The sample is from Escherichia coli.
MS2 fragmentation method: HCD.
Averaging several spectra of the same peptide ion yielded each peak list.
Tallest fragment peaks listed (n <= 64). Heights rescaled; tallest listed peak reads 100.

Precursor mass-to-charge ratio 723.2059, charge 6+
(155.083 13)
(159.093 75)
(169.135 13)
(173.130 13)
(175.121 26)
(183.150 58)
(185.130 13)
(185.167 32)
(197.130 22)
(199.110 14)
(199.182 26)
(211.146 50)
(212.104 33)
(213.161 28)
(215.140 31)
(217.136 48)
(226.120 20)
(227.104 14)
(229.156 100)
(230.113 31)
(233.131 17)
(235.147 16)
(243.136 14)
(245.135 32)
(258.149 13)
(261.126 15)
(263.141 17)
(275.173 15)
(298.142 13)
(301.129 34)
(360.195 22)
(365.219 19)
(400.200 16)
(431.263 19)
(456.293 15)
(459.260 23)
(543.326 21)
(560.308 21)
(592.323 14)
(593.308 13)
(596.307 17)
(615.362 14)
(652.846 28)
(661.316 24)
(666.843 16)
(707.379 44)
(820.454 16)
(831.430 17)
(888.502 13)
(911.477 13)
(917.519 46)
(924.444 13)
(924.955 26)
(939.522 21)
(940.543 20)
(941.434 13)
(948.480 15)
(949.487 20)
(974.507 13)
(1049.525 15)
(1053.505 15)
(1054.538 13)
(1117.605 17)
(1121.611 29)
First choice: YHVNFMGGDLGKDLTQAWAVAMALGVEDKVTVPLFEGVQK
Confidence: 0.90
Other candidates: none
Chemical formula: C197H305N49O57S2
Theoretical neutral mass: 4333.1915 Da
Backbone bonds with an ion: 10 of 39
Source protein: Thiol:disulfide interchange protein DsbA (dsbA, P0AEG4)
Annotation: W immonium (159.093) | y8 (917.519) | y6 (707.379) | b2 (301.129) | b17^2+ M+1 (924.955) | b5 (661.316) | y8^2+ (459.260) | y5 (560.308) | y4 (431.263) | y7 (820.454) | b3 (400.200) | y2 (275.173) | b17^2+ (924.444) | y2-NH3 (258.149)